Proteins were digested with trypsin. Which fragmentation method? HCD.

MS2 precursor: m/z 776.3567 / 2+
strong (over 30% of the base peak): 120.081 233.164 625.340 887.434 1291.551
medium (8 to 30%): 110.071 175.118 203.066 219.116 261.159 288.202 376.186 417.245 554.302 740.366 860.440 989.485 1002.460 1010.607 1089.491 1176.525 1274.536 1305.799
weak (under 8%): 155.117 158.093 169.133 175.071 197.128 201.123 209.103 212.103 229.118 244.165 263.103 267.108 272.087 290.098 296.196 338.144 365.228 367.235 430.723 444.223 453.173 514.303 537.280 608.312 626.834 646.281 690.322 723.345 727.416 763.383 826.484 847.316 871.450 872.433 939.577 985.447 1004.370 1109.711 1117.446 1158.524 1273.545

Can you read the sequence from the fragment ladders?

The 2+ precursor ion, m/z 776.3567, has neutral mass 1550.699 Da.

y series, reading in from the C-terminus, initial value water plus a proton (19.018):
y1 175.118: +156.100 = R
y2 288.202: +113.084 = L/I
y3 417.245: +129.043 = E
y4 554.302: +137.057 = H
y5 625.340: +71.038 = A
y6 740.366: +115.026 = D
y7 887.434: +147.068 = F
y8 1002.460: +115.026 = D
y9 1089.491: +87.031 = S
y10 1176.525: +87.034 = S
y11 1291.551: +115.026 = D
Last y ion to MH+: 260.16 = possibly F + L/I (order not shown)

The b ions, taken from the N-terminus, build up from a proton (1.007):
b2 261.159: +260.152 = possibly F + L/I (order not shown)
b3 376.186: +115.027 = D

So far the sequence reads (260.152 Da)DSSDFDAHELR, with masses in place of the unread parts. I and L are not distinguished.

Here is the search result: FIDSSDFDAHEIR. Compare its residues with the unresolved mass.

260.152 Da is FI, whose residues add up to 260.152.
The peptide's calculated mass is 1550.700 Da.

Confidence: almost certain, 99%
Ion assignments: 110.071 Imm-H; 120.081 Imm-F; 158.093 y1-NH3; 175.071 SS internal; 175.118 y1; 201.123 ID-CO internal; 203.066 DS internal; 209.103 AH internal; 229.118 ID internal; 233.164 a2; 261.159 b2; 263.103 DF internal; 267.108 HE internal; 272.087 DSS-H2O internal; 288.202 y2; 290.098 DSS internal; 338.144 AHE internal; 376.186 b3; 417.245 y3; 444.223 y7(2+); 453.173 DAHE internal; 537.280 y4-NH3; 554.302 y4; 608.312 y5-NH3; 625.340 y5; 646.281 y11(2+); 723.345 y6-NH3; 740.366 y6; 887.434 y7; 1002.460 y8; 1089.491 y9; 1117.446 b10-H2O; 1158.524 y10-H2O; 1176.525 y10; 1273.545 y11-H2O; 1274.536 y11-NH3; 1291.551 y11